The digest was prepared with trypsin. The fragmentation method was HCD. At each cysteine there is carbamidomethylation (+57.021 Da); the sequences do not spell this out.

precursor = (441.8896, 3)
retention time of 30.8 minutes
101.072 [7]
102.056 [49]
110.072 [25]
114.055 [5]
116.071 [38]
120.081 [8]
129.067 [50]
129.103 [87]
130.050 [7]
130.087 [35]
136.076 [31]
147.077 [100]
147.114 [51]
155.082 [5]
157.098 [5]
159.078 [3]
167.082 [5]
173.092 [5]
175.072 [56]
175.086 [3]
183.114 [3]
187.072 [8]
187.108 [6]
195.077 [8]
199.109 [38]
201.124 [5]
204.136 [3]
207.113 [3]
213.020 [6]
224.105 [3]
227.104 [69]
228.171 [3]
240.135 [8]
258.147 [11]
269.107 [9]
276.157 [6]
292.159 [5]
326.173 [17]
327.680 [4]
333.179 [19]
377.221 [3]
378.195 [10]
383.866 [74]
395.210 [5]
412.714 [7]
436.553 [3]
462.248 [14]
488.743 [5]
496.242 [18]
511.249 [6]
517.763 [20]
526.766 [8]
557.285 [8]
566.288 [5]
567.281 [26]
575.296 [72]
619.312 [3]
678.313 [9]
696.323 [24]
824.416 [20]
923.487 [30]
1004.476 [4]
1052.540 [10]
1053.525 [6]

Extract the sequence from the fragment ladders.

The 3+ precursor at m/z 441.8896 corresponds to a neutral mass of 1322.647 Da.

y ladder (C-terminus first), start = water + proton (19.018):
y1 147.114: +128.096 = K
y2 276.157: +129.043 = E
y3 333.179: +57.022 = G
y4 496.242: +163.063 = Y
y5 567.281: +71.039 = A
y6 696.323: +129.042 = E
y7 824.416: +128.093 = K
y8 923.487: +99.071 = V
y9 1052.540: +129.053 = E
Interval from the last y ion to the full peptide (MH+): 271.11 = a gap, perhaps D + R

These steps get as far as (271.11 Da)EVKEAYGEK, leaving the gaps open.

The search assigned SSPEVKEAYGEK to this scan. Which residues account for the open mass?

SSP accounts for the 271.11 gap (calc. 271.117).
Its calculated mass is 1322.635 Da, and the precursor gives 1322.647.

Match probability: 99%
Ion assignments: y1 (147.114), y2 (276.157), y3 (333.179), y4 (496.242), y5 (567.281), y6 (696.323), y7 (824.416), y7++ (412.714), y8 (923.487), y8++ (462.248), y9 (1052.540), y9++ (526.766), y10++ (575.296), y10+++ (383.866), b2 (175.072), y1-H2O (129.103), y1-NH3 (130.087), y2-H2O (258.147), y6-H2O (678.313), y9-H2O++ (517.763), y10-H2O++ (566.288), a2 (147.077), GE-CO internal (159.078), GE internal (187.072), PE-CO internal (199.109), PE internal (227.104), VK internal (228.171), PEV internal (326.173), imm(E) (102.056), imm(Y) (136.076)